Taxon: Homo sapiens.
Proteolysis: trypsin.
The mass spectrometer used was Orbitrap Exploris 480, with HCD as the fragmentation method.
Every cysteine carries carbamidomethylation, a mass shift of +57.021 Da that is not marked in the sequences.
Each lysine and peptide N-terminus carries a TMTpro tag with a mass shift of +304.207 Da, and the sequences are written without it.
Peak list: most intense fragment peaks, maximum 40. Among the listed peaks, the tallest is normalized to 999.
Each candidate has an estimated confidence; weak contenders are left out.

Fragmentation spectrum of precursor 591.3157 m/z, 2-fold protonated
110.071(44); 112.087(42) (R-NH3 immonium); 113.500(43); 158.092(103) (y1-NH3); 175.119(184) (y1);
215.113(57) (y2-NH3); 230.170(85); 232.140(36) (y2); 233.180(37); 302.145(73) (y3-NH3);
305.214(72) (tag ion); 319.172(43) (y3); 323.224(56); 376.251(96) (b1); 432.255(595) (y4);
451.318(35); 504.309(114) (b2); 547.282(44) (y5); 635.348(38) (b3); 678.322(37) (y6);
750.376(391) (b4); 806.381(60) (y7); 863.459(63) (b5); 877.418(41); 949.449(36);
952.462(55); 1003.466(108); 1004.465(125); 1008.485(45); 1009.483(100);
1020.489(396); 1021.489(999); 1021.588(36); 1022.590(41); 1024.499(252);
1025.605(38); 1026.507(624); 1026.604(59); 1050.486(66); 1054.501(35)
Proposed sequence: AQMDLSGR - 0.99
PTMs: only the fixed ones; Molecular formula: C42[13C]7H85N13[15N]2O16S; Calculated monoisotopic mass: 1180.6195 Da; Error: -2.2 ppm; Matched intensity: 38%; Backbone bonds with an ion: 7 of 7; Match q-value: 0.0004; Source protein: Coagulation factor XIII A chain (F13A1, P00488); Residues: 246-253; Taxon: Homo sapiens; Observed mass: 1180.617 Da